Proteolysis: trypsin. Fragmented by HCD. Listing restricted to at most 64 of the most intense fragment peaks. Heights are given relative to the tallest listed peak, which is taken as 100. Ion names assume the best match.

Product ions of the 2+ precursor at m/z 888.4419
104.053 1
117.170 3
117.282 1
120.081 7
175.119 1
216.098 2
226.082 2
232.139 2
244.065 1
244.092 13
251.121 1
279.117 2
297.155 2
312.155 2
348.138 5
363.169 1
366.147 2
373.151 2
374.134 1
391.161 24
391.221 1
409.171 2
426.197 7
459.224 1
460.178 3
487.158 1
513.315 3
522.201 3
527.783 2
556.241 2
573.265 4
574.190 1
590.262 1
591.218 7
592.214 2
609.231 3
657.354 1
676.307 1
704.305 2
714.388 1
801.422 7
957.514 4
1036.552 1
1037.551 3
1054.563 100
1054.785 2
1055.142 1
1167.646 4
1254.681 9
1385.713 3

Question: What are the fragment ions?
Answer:
  175.119 y1 +R
  232.139 y2 +G
  513.315 y5 +PLA
  714.388 y7 +SN
  801.422 y8 +S
  957.514 y10 +GV
  1054.563 y11 +P
  527.783 y11^2
  1167.646 y12 +I
  1254.681 y13 +S
  1385.713 y14 +M
  244.092 b2 +NE
  391.161 b3 +F
  522.201 b4 +M
  609.231 b5 +S
  1036.552 y11-H2O
  226.082 b2-H2O
  373.151 b3-H2O
  374.134 b3-NH3
  591.218 b5-H2O
  704.305 b6-H2O
  216.098 a2
  363.169 a3
  251.121 internal FM-CO
  279.117 internal FM
  348.138 internal FMS-H2O
  366.147 internal FMS
  104.053 immonium M
  120.081 immonium F

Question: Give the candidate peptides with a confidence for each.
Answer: {"NEFMSIPGVSSNPLAGR": 0.99}

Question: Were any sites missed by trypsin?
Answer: None.

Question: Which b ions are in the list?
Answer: b2, b3, b4 and b5.

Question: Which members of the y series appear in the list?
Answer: y1, y2, y5, y7, y8, y10, y11, y12, y13 and y14.

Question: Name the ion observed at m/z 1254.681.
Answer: The peak at m/z 1254.681 is y13: the last 13 residues (SIPGVSSNPLAGR), charge 1+.